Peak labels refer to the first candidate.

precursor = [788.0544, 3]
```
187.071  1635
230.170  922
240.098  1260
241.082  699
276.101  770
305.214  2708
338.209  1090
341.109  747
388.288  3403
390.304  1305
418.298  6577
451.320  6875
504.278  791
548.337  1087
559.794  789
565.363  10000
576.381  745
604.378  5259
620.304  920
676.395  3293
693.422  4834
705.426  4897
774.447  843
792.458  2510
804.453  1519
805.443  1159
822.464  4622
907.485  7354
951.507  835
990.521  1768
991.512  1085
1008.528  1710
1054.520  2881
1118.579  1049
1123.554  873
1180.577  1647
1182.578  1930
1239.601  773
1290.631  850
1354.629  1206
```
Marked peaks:
451.320: y1
565.363: y2
693.422: y3
822.464: y4
951.507: y5
1008.528: y6
1123.554: y7
1180.577: y8
418.298: b1
604.378: b2
705.426: b3
792.458: b4
907.485: b5
1054.520: b6
1182.578: b7
1239.601: b8
1354.629: b9
548.337: y2-NH3
676.395: y3-NH3
804.453: y4-H2O
805.443: y4-NH3
990.521: y6-H2O
1290.631: y9-H2O
774.447: b4-H2O
1118.579: b7-CH4SO
390.304: a1
576.381: a2
187.071: GE internal
276.101: M(ox)Q internal
305.214: intact tag
Top hit: (tmtpro)-LWTSDM(ox)QGDGEEQNK(tmtpro)
Probability correct: 99%
Modifications: a TMTpro tag on the N-terminus, oxidation on M6 and a TMTpro tag on K15; Molecular formula: C87[13C]14H158N22[15N]4O36S; Error: +0.4 ppm; Backbone bonds with an ion: 14 of 14; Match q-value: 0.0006; Observed mass: 2361.141 Da; Cleavage: one end was not made by the enzyme; Residues the ladder does not order: none

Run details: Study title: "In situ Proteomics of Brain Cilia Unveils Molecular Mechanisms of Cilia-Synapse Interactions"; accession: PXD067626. Species of origin: Mus musculus. Sample details: extract: streptavidin-enriched biotinylated proteins; fraction: fraction 4. Digestion of the proteins employed trypsin. The experiment used HCD for fragmentation.